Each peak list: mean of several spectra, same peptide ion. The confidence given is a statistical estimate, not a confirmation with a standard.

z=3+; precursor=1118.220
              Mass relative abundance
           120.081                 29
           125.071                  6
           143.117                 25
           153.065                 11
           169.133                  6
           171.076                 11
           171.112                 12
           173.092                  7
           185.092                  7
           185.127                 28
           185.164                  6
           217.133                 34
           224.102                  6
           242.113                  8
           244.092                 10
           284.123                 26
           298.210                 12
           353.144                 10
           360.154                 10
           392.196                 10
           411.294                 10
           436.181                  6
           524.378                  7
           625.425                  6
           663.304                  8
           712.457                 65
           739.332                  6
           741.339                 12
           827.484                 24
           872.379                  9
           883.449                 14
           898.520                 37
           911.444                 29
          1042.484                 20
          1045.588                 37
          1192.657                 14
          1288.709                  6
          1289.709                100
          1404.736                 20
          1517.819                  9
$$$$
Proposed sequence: GINESDMVLMPDAST[Carbamidomethyl]AVIDPFFADSTLIIR[Carbamidomethyl] 60%
Peak labels: 120.081 -> Imm-F | 143.117 -> a2 | 171.112 -> b2

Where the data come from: Organism: Escherichia coli. Fragmentation: HCD.